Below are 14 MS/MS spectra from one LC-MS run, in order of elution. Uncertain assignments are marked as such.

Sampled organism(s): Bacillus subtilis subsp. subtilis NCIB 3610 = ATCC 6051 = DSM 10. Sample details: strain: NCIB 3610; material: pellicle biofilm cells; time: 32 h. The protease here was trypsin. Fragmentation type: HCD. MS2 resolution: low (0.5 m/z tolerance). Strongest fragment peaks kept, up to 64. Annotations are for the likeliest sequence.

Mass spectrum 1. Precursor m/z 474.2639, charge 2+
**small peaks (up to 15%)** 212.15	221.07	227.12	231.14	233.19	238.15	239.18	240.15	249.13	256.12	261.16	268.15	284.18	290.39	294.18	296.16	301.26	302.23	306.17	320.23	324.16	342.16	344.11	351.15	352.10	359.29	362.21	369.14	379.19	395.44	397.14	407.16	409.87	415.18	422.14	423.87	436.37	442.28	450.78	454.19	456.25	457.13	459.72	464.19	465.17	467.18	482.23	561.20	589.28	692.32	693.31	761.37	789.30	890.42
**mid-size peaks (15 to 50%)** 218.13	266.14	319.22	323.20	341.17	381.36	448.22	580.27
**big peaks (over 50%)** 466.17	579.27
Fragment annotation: [(218.13, "y(2)"), (238.15, "b(3)-H2O"), (256.12, "b(3)"), (302.23, "y(3)-NH3"), (319.22, "y(3)"), (351.15, "b(4)-H2O"), (369.14, "b(4)"), (381.36, "y(7)++"), (448.22, "y(4)-H2O"), (454.19, "a(5)"), (464.19, "b(5)-H2O"), (466.17, "y(4)"), (467.18, "y(4) iso1"), (482.23, "b(5)"), (579.27, "y(5)"), (580.27, "y(5) iso1"), (692.32, "y(6)"), (693.31, "y(6) iso1"), (761.37, "y(7)"), (890.42, "y(8)")]
Peptide: GES[-18.0106]LIFTAK [90%]

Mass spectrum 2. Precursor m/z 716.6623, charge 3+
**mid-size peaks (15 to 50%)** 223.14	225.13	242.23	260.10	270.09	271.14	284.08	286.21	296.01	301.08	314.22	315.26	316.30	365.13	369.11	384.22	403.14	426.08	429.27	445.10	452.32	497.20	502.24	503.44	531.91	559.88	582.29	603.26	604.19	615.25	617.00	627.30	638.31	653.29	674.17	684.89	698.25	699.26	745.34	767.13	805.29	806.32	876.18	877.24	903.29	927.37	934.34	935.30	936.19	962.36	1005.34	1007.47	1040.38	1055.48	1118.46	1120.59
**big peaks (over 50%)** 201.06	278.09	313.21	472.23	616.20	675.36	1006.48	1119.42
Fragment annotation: [(260.10, "y(2)-H2O"), (278.09, "y(2)"), (301.08, "b(2)"), (365.13, "y(3)"), (502.24, "y(4)"), (615.25, "y(5)"), (616.20, "b(5)"), (627.30, "b(10)-H2O++"), (745.34, "b(6)"), (767.13, "b(12)++"), (927.37, "b(8)-H2O"), (935.30, "b(15)++")]
Peptide: YHSNNEISYYNFLHSMK as its M+1 isotope [95%]

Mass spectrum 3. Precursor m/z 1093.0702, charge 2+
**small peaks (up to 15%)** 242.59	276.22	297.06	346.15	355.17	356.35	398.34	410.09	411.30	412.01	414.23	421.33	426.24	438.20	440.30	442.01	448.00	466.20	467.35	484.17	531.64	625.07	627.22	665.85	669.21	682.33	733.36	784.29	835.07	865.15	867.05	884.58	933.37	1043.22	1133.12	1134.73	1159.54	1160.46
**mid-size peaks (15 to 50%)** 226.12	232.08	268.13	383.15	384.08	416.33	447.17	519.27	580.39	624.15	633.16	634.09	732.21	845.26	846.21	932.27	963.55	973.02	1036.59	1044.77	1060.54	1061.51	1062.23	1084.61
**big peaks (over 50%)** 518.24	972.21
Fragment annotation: [(232.08, "y(2)"), (346.15, "y(3)"), (410.09, "a(4)"), (438.20, "b(4)"), (447.17, "y(4)"), (518.24, "y(5)"), (519.27, "y(5) iso1"), (580.39, "y(11)++"), (624.15, "b(6)"), (625.07, "b(6) iso1"), (633.16, "y(6)"), (634.09, "y(6) iso1"), (732.21, "y(7)"), (733.36, "y(7) iso1"), (845.26, "y(8)"), (932.27, "y(9)"), (933.37, "y(9) iso1"), (972.21, "y(20)++"), (1060.54, "y(10)"), (1159.54, "y(11)")]
Peptide: KLPVADGGEGTVQSLVDATNGR as its M+1 isotope [99%]

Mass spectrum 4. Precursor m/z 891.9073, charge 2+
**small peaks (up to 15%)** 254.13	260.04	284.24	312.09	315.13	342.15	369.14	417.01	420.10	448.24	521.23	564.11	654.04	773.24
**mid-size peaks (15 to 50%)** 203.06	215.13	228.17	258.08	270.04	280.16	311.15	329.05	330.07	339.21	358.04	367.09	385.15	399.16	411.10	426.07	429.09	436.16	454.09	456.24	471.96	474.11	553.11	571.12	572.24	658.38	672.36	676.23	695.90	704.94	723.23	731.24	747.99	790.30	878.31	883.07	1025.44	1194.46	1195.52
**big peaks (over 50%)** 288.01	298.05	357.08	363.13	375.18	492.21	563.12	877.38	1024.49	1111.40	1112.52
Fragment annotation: [(258.08, "y(2)-H2O"), (260.04, "a(3)"), (270.04, "b(3)-H2O"), (288.01, "b(3)"), (357.08, "b(4)-H2O"), (363.13, "y(3)"), (375.18, "b(4)"), (454.09, "b(5)-H2O"), (471.96, "b(5)"), (474.11, "y(4)-H2O"), (492.21, "y(4)"), (553.11, "b(6)-H2O"), (563.12, "y(5)"), (564.11, "y(5) iso1"), (571.12, "b(6)"), (672.36, "b(7)"), (676.23, "y(6)"), (704.94, "y(13)++"), (731.24, "a(8)"), (790.30, "y(7)"), (877.38, "y(8)"), (878.31, "y(8) iso1"), (883.07, "p-H2O++"), (1024.49, "y(9)"), (1025.44, "y(9) iso1"), (1111.40, "y(10)"), (1112.52, "y(10) iso1"), (1194.46, "y(11)-H2O"), (1195.52, "y(11)-NH3")]
Peptide: N[+0.9840]GDSPVTSFSNLAESEK [98%]

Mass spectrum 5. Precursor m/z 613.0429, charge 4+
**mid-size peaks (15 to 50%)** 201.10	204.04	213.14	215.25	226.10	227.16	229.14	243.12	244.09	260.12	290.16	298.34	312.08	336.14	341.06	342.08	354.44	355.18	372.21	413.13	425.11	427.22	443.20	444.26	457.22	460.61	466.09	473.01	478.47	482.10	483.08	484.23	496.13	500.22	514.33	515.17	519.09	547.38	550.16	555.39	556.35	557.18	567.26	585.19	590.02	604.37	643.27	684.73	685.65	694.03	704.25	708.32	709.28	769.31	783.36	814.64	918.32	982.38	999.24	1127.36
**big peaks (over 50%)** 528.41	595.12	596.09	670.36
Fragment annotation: [(260.12, "y(2)"), (298.34, "y(5)++"), (355.18, "b(3)"), (473.01, "b(8)++"), (595.12, "y(5)"), (643.27, "b(11)++"), (694.03, "b(12)++"), (704.25, "y(12)++"), (708.32, "y(6)"), (814.64, "b(14)++"), (999.24, "y(17)++")]
Peptide: GHC[+57.0215]PHMSHPDETIQLIGDYLK as its M+1 isotope [99%]

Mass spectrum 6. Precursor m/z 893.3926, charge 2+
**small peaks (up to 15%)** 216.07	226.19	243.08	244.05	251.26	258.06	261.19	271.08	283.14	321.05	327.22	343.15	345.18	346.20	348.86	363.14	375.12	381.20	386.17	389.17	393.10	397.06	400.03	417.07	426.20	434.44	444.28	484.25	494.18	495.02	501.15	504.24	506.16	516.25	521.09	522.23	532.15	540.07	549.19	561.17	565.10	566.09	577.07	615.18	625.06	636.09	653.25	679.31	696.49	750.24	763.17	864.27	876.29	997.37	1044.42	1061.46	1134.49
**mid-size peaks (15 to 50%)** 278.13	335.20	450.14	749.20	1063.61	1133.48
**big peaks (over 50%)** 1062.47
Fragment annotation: [(278.13, "b(3)"), (335.20, "y(2)"), (450.14, "y(3)"), (522.23, "b(5)-H2O"), (540.07, "b(5)"), (561.17, "y(4)-H2O"), (636.09, "y(5)"), (653.25, "b(6)"), (749.20, "y(6)"), (750.24, "y(6) iso1"), (864.27, "y(7)"), (1044.42, "y(9)-H2O"), (1062.47, "y(9)"), (1063.61, "y(9) iso1"), (1133.48, "y(10)"), (1134.49, "y(10) iso1")]
Peptide: GGYFDLAPTDLGEN[+0.9840]C[+57.0215]R [99%]

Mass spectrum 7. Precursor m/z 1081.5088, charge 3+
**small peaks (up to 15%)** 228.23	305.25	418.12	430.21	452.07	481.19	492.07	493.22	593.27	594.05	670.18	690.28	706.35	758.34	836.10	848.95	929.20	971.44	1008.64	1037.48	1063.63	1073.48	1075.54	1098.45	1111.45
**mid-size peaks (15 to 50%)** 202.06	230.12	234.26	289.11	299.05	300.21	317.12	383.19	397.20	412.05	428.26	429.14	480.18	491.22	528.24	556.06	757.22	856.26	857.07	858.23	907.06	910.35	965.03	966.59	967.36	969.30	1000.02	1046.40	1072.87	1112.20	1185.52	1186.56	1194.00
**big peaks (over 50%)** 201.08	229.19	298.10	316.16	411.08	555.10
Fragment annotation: [(201.08, "a(2)"), (229.19, "b(2)"), (289.11, "y(2)"), (298.10, "b(3)-H2O"), (316.16, "b(3)"), (411.08, "b(4)-H2O"), (412.05, "b(4)-H2O iso1"), (418.12, "y(3)"), (429.14, "b(4)"), (430.21, "b(4) iso1"), (528.24, "b(5)"), (555.10, "y(4)"), (593.27, "y(10)++"), (670.18, "y(5)"), (757.22, "y(6)"), (758.34, "y(6) iso1"), (856.26, "y(7)"), (907.06, "y(16)++"), (969.30, "y(8)"), (1046.40, "y(18)++"), (1063.63, "b(19)-H2O++"), (1098.45, "y(9)"), (1111.45, "y(19)++"), (1185.52, "y(10)"), (1194.00, "b(21)++")]
Peptide: DISLVQNSYMYDRDGSLVSEIVSDHENR as its M+1 isotope [85%] or DISLVQN[+0.9840]SYMYDRDGSLVSEIVSDHENR [10%]
Either deamidation, or the instrument picked a heavier isotope.

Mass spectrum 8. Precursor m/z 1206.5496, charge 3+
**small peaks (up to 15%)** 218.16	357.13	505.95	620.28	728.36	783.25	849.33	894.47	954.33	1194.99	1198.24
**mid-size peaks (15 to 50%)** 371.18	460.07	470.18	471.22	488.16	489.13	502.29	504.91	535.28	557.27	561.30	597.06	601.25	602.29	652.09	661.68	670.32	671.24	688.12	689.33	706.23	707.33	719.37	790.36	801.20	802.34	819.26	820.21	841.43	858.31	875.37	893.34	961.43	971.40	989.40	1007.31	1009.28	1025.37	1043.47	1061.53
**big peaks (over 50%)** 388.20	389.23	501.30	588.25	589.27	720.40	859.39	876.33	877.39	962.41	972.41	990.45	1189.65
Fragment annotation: [(504.91, "b(10)++"), (535.28, "y(5)"), (561.30, "b(11)++"), (597.06, "b(12)++"), (706.23, "b(7)-NH3"), (849.33, "b(17)++"), (875.37, "y(8)-H2O or b(9)-H2O"), (893.34, "y(8)"), (961.43, "b(20)++ or y(18)++"), (990.45, "b(21)++ or b(10)-H2O")]
Peptide: RAGHTEAAVDLAEAC[+57.0215]GSPGAGVIC[+57.0215]EIMNEDGTMAR as its M+1 isotope [50%] or RAGHTEAAVDLAEAC[+57.0215]GSPGAGVIC[+57.0215]EIMN[+0.9840]EDGTMAR [15%]
Either deamidation, or the instrument picked a heavier isotope.

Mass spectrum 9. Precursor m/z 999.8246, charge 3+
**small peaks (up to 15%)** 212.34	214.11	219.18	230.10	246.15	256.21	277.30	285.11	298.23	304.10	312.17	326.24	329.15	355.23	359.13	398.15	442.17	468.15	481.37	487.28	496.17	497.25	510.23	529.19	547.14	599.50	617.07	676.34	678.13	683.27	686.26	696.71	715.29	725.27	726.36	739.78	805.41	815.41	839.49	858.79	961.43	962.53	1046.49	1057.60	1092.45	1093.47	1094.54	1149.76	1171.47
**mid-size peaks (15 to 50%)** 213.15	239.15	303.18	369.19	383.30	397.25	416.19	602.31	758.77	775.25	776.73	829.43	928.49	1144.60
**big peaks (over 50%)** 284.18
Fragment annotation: [(219.18, "b(2)"), (303.18, "y(2)"), (329.15, "b(3)-H2O"), (416.19, "b(4)-H2O"), (481.37, "y(7)++"), (758.77, "b(14)++"), (775.25, "y(6)"), (776.73, "y(12)++"), (961.43, "y(7)"), (1046.49, "b(9)"), (1092.45, "y(8)")]
Peptide: AFQSIKEELGEPDAILYMWPMEDKR as its M+1 isotope [98%]

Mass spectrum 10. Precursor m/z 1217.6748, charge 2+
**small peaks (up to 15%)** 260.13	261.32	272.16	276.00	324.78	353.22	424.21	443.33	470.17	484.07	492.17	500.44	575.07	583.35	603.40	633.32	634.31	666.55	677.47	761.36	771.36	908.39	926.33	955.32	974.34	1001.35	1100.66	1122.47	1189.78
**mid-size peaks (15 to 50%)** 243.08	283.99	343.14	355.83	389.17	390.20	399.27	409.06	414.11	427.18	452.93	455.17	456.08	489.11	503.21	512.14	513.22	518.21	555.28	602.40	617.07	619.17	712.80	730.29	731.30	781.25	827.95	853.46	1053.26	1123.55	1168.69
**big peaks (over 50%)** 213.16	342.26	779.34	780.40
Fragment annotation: [(213.16, "b(2)"), (342.26, "b(3)"), (399.27, "y(3)"), (427.18, "a(4)"), (455.17, "b(4)"), (512.14, "y(4)"), (602.40, "b(5)"), (603.40, "b(5) iso1"), (730.29, "b(6)"), (761.36, "y(7)-H2O"), (779.34, "y(7)"), (1001.35, "b(9)"), (1100.66, "b(10)")]
Peptide: VIELFQPSSVLVENVPGIIHDK as its M+1 isotope [85%] or VIELFQPSSVLVEN[+0.9840]VPGIIHDK [10%]
Either deamidation, or the instrument picked a heavier isotope.

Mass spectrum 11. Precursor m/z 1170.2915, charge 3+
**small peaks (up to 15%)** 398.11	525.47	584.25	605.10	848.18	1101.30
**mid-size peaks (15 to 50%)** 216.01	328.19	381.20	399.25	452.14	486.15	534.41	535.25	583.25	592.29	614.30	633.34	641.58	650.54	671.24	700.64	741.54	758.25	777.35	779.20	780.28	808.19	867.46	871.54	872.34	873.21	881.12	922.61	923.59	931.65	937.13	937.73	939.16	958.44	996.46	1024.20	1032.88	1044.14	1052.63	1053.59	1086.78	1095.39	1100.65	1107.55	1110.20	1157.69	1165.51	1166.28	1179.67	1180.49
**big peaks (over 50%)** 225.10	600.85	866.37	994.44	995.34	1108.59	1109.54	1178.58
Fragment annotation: [(225.10, "b(2)"), (381.20, "y(3)"), (452.14, "y(4)"), (534.41, "b(5)"), (535.25, "b(5) iso1"), (583.25, "y(5)"), (600.85, "b(11)++"), (650.54, "b(12)++"), (671.24, "b(6)"), (758.25, "b(7)"), (779.20, "y(7)"), (866.37, "y(8)"), (867.46, "y(8) iso1"), (871.54, "b(8)"), (881.12, "b(16)++"), (922.61, "b(17)-H2O++"), (931.65, "b(17)++"), (939.16, "y(19)-H2O++"), (994.44, "y(10)"), (995.34, "y(10) iso1"), (1024.20, "b(19)++"), (1052.63, "b(20)++"), (1107.55, "y(11)"), (1165.51, "b(22)++"), (1178.58, "y(12)"), (1179.67, "y(12) iso1")]
Peptide: HSPLVHSITNNVVTNFTANGLLALGASPVMAYAK as its M+1 isotope [85%] or HSPLVHSITNNVVTNFTAN[+0.9840]GLLALGASPVMAYAK [10%]
Either deamidation, or the instrument picked a heavier isotope.

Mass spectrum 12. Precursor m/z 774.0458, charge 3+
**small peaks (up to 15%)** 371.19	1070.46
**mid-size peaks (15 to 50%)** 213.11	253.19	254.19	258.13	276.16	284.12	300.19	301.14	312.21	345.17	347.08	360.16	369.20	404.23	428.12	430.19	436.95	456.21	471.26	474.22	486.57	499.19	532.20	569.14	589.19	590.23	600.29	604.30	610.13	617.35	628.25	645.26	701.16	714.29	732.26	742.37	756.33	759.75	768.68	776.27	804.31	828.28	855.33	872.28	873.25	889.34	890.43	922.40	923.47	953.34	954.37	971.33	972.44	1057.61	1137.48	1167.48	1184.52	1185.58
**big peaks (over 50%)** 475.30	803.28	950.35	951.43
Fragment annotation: [(254.19, "b(2)"), (345.17, "y(3)"), (369.20, "b(3)"), (456.21, "y(4)-H2O"), (474.22, "y(4)"), (532.20, "b(4)"), (569.14, "b(9)++"), (589.19, "y(5)"), (590.23, "y(5) iso1"), (628.25, "b(5)-NH3"), (645.26, "b(5)"), (714.29, "b(6)-H2O"), (732.26, "b(6)"), (759.75, "y(12)++"), (803.28, "b(7)"), (804.31, "b(7) iso1"), (872.28, "y(7)"), (922.40, "a(8)"), (950.35, "b(8)"), (953.34, "y(8)-H2O"), (971.33, "y(8)"), (972.44, "y(8) iso1"), (1070.46, "y(9)"), (1167.48, "y(10)-NH3"), (1184.52, "y(10)"), (1185.58, "y(10) iso1")]
Peptide: RPDYISAFWNVVN[-17.0265]WDEVAR [70%]

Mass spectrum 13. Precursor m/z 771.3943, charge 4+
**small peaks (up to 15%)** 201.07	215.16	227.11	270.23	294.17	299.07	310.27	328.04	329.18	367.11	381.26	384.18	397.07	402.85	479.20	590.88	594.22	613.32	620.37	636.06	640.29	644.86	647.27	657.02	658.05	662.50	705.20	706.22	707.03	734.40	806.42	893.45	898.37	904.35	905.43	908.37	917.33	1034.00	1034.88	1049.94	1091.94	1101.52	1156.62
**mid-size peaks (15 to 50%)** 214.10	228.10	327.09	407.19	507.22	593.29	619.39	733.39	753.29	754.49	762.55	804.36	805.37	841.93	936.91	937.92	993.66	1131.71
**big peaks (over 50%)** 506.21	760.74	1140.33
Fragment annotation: [(294.17, "b(3)"), (310.27, "b(6)++"), (402.85, "b(8)++"), (407.19, "b(4)"), (506.21, "y(4)"), (507.22, "y(4) iso1"), (593.29, "y(5)"), (619.39, "b(6)"), (620.37, "b(6) iso1"), (644.86, "b(13)++"), (647.27, "y(11)++"), (733.39, "b(7)"), (734.40, "b(7) iso1"), (760.74, "y(21)+++"), (804.36, "b(8)"), (898.37, "y(16)++"), (908.37, "y(8)"), (1034.00, "y(19)++"), (1091.94, "y(20)++"), (1140.33, "y(21)++"), (1156.62, "y(10)")]
Peptide: HGVIVINAPN[+0.9840]GNTISTAEHTFAMISSLMR [90%] or HGVIVINAPNGN[+0.9840]TISTAEHTFAMISSLMR [5%]
Same sequence; the site is what is uncertain.

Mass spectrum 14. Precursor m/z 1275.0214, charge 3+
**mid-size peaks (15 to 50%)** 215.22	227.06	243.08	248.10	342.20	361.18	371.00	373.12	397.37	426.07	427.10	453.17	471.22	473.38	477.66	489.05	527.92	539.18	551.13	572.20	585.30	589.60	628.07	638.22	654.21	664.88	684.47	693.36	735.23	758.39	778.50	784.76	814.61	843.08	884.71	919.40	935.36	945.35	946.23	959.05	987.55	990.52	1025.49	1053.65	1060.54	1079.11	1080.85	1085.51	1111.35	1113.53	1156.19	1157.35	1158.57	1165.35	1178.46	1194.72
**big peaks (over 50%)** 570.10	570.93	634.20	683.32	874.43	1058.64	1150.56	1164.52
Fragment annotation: [(215.22, "a(2)"), (243.08, "b(2)"), (471.22, "b(4)"), (473.38, "y(9)++"), (683.32, "b(6)"), (684.47, "b(6) iso1"), (778.50, "b(7)-H2O"), (874.43, "y(8)"), (945.35, "y(9)"), (1053.65, "b(9)"), (1058.64, "y(10)"), (1164.52, "y(21)++ or b(10)-H2O")]
Peptide: EILDVIIKEEVVDPEDIDMLQDLVLAATNEALKK as its M+1 isotope [85%]